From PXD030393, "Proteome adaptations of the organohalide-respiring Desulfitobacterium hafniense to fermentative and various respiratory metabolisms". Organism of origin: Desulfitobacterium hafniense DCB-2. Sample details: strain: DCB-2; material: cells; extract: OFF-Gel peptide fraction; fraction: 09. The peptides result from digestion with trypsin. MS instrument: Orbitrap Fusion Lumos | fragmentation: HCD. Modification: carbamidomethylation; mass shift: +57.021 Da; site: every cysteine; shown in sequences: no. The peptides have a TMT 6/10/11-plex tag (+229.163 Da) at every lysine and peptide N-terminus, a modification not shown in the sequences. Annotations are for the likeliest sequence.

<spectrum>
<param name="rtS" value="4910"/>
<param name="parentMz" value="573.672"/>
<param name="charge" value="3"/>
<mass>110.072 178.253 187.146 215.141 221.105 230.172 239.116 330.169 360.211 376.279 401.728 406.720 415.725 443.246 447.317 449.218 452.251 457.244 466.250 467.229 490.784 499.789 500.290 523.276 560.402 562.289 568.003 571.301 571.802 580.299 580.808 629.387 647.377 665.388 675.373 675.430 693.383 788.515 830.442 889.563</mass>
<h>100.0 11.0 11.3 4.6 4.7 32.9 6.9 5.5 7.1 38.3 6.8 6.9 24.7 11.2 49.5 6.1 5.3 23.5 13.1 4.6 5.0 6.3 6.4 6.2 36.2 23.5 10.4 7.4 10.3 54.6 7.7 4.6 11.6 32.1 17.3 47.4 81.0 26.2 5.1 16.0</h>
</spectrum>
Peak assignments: no assignments
Peptide: no confident match